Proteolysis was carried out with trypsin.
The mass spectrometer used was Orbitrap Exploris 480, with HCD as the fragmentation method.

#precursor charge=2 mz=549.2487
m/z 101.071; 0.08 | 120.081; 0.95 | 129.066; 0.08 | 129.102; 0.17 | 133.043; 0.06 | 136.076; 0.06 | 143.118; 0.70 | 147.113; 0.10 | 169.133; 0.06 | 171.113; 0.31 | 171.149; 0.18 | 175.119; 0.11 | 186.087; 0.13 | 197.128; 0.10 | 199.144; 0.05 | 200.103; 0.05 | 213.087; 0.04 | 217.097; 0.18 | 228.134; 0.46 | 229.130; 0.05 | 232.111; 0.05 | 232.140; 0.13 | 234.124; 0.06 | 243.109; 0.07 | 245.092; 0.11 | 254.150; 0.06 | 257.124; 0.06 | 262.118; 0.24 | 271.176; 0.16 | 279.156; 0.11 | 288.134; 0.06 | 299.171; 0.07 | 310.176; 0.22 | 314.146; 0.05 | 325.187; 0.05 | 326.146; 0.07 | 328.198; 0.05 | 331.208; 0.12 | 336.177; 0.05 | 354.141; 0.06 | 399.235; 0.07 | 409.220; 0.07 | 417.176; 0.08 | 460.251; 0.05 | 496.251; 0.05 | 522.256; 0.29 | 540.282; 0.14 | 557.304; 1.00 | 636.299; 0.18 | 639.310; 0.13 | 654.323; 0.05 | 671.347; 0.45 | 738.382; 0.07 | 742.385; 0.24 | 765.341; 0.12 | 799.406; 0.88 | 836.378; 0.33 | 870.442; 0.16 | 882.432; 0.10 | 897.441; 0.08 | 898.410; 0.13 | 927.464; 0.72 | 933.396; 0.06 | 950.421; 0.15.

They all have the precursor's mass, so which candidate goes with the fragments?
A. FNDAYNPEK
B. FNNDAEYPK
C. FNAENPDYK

Best fit: C
Looking at matched b and y ions, we get 4 for A, 4 for B and 8 for C.

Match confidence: 0.99
Marked peaks: imm. F (120.081); y7 (836.378); y4 (522.256); b2 (262.118); y2 (310.176); y5 (636.299); y1-H2O (129.102); y8 (950.421); y6 (765.341); b2-NH3 (245.092); y1 (147.113); imm. Y (136.076); a2 (234.124); y8-NH3 (933.396)
Probable second peptide in the scan: GLGAGANPEVGR (2+, m/z 549.29): b2 (171.113); y1 (175.119); b3 (228.134); y2 (232.140); b4 (299.171); y3 (331.208); y4 (460.251); y5 (557.304); y6 (671.347); y7 (742.385); y8 (799.406); y9 (870.442); y10 (927.464)